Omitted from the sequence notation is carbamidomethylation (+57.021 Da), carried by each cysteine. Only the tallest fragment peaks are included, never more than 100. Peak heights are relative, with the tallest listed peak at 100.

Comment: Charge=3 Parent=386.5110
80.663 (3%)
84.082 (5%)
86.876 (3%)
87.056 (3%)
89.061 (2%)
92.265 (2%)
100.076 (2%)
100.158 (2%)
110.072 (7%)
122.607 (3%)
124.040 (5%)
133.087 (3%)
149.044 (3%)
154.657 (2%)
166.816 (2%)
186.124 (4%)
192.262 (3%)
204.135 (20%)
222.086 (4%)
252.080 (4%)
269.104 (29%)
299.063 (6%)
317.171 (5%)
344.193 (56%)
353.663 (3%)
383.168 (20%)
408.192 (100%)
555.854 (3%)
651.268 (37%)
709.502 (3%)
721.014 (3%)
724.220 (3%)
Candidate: MHPGNNVGM(ox)GK
Probability correct: 0.90
Could also be: none close
Modifications: oxidation on M9
Formula: C46H76N16O15S2
Theoretical neutral mass: 1156.5117 Da
Precursor error: -0.5 ppm
Intensity explained: 80%
Organism: Helicobacter pylori
Precursor neutral mass: 1156.511 Da
Residues the ladder does not order: M1-H2, P3-N6, G8-M9, G10-K11
Fragment annotation:
ion	m/z
y2 +GK	204.135
y4 +GM(ox)	408.192
b2 +MH	269.104
b6	651.268
y2-H2O	186.124
y4-CH4SO	344.193
PGNN internal	383.168
K-NH3 immonium	84.082
N immonium	87.056
H immonium	110.072

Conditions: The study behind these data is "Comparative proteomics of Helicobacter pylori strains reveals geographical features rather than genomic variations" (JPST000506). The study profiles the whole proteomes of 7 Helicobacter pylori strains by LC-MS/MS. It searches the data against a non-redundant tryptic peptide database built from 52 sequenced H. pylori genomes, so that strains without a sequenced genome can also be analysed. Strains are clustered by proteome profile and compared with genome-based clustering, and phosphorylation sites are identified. Conditions of this sample: organism: Helicobacter pylori. Digestion protease: trypsin.